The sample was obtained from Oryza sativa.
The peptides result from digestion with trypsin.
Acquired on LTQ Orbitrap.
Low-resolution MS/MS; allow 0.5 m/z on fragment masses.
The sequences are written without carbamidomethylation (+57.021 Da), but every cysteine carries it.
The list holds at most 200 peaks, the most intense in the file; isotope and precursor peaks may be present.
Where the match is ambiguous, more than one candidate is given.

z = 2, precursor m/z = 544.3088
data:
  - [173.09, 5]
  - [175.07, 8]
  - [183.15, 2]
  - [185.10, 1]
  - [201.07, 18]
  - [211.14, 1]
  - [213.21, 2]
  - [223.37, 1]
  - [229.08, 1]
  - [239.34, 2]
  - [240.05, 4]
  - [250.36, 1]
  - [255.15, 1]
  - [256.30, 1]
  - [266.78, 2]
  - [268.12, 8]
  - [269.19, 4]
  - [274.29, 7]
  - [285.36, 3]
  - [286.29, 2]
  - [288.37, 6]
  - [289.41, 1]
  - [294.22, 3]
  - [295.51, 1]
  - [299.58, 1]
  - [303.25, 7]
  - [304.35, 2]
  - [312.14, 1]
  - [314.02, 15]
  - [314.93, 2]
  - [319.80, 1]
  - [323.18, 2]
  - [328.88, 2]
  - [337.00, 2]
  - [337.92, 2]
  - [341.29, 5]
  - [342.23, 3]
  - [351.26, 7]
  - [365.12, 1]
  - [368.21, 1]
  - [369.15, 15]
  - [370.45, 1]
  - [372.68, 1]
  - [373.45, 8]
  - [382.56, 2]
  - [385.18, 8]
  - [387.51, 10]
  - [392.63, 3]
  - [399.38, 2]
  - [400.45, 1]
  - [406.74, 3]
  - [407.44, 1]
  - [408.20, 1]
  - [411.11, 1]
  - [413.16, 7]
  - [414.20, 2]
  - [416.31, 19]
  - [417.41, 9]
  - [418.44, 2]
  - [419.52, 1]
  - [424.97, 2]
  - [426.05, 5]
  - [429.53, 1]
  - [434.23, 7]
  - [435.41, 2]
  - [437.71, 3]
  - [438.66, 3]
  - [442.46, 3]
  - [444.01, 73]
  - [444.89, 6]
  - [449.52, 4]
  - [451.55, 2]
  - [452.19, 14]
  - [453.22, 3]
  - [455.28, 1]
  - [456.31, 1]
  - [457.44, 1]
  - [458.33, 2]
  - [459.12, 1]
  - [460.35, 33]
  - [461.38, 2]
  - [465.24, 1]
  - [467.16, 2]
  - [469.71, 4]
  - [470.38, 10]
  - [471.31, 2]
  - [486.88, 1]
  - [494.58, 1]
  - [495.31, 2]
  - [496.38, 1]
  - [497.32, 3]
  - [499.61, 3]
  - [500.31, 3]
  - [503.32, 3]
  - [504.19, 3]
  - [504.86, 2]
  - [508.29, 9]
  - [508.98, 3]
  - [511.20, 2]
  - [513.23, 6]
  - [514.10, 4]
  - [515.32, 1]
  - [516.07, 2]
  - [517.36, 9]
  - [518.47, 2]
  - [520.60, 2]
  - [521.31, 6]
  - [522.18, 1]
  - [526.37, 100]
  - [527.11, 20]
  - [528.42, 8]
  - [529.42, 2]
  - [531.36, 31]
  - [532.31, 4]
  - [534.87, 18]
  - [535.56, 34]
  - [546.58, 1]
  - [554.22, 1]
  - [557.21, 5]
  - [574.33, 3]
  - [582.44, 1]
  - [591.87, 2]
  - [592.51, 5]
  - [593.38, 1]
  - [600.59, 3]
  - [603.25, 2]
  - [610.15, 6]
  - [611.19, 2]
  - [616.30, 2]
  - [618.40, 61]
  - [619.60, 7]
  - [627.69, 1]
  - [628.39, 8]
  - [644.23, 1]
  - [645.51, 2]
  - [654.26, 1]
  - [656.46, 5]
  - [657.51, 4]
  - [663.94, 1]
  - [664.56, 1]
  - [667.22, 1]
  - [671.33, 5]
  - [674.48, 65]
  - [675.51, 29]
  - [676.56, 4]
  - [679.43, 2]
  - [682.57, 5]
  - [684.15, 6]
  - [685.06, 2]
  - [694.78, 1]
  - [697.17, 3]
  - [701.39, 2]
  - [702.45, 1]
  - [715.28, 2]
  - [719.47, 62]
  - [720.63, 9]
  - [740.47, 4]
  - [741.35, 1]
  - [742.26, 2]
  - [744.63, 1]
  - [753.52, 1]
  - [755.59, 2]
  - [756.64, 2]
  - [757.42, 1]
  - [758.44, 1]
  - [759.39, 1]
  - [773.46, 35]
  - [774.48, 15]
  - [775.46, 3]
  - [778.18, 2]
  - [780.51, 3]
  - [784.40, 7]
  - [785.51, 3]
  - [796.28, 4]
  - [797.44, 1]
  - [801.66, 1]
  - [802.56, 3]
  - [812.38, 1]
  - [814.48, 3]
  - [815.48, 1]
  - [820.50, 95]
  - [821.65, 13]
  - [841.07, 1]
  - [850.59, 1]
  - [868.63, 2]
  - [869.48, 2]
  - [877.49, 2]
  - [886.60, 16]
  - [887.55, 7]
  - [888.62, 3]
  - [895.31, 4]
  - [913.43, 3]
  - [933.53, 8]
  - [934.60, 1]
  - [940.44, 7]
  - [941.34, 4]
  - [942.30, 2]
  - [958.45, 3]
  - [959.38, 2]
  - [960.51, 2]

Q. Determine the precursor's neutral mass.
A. 1086.603 Da, obtained as 2 × (m/z − 1.00728).

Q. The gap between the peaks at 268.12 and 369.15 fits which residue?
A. The gap is 101.03, which matches threonine (T), residue mass 101.05.

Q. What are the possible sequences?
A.
- GPITTSASVVR: 0.99

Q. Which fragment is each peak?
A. 175.07: y1, 274.29: y2, 460.35: y4, 531.36: y5, 618.40: y6, 719.47: y7, 820.50: y8, 933.53: y9, 268.12: b3, 369.15: b4, 470.38: b5, 628.39: b7, 814.48: b9, 351.26: b4-H2O, 452.19: b5-H2O, 341.29: a4, 535.56: precursor-H2O++, 453.22: b5-H2O 13C, 461.38: y4 13C, 471.31: b5 13C, 532.31: y5 13C, 619.60: y6 13C, 720.63: y7 13C, 815.48: b9 13C, 821.65: y8 13C, 934.60: y9 13C